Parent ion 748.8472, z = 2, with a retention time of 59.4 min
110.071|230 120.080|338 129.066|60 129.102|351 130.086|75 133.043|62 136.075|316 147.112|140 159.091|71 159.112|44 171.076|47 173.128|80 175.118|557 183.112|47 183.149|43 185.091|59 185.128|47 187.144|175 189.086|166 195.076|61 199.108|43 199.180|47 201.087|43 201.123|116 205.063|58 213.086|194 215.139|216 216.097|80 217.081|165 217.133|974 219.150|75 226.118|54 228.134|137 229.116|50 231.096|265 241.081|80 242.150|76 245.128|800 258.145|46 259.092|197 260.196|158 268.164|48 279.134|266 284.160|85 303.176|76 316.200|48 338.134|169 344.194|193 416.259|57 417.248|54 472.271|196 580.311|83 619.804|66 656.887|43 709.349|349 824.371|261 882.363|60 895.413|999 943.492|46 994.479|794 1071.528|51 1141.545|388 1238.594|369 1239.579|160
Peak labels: 120.08 = imm. F; 136.08 = imm. Y; 175.12 = y1; 217.13 = internal PF-CO; 231.10 = a2; 241.08 = b2-H2O; 245.13 = internal PF; 259.09 = b2; 338.13 = b3-H2O; 344.19 = internal PFV; 417.25 = y3; 580.31 = y4; 619.80 = y10++; 709.35 = y5; 824.37 = y6; 895.41 = y7; 994.48 = y8; 1141.55 = y9; 1238.59 = y10
Match: EEPFVADEYIER - 99%
Molecular formula: C67H97N15O24; Monoisotopic mass: 1495.6831 Da; Precursor error: -2.2 ppm; Share of listed intensity explained: 62%; Cleavages seen: 9 of 11; Protein match: Exocyst complex component 5 (EXOC5, O00471); Position in protein: 9-20; Taxon: Homo sapiens

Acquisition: Species sampled: Homo sapiens. The experiment used HCD for fragmentation.